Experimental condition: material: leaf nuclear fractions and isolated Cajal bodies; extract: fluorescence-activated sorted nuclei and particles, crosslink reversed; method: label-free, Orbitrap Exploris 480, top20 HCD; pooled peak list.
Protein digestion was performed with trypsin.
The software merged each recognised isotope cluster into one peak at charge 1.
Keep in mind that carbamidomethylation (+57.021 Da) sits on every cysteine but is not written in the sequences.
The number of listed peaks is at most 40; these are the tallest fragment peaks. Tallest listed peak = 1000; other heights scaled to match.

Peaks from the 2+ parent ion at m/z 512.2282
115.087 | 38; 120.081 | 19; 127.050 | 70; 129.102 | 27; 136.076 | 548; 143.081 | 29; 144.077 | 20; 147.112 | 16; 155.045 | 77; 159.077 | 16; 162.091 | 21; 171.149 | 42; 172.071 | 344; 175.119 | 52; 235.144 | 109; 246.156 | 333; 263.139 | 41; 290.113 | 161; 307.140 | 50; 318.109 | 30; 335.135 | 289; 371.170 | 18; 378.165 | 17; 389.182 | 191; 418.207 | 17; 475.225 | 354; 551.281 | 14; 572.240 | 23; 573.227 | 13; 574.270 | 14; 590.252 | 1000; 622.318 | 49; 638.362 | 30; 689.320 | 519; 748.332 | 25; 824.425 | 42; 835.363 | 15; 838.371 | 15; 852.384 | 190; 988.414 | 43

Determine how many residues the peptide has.
Residues: 10.

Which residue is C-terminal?
Residue: arginine (R).

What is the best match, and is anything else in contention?
GNYVDGGDAR
Posterior probability: 0.99

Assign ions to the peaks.
136.076 imm. Y, 144.077 a2, 155.045 b2-NH3, 172.071 b2, 175.119 y1, 235.144 int. YV-CO, 246.156 y2, 263.139 int. YV, 307.140 a3, 318.109 b3-NH3, 335.135 b3, 378.165 int. YVD, 418.207 y4, 475.225 y5, 572.240 y6-H2O, 573.227 y6-NH3, 590.252 y6, 689.320 y7, 835.363 y8-NH3, 852.384 y8

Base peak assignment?
The signal at m/z 590.252 is annotated y6: the last 6 residues (DGGDAR), charge 1+.

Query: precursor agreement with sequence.
The error is +0.1 ppm, given a calculated m/z of 512.2281.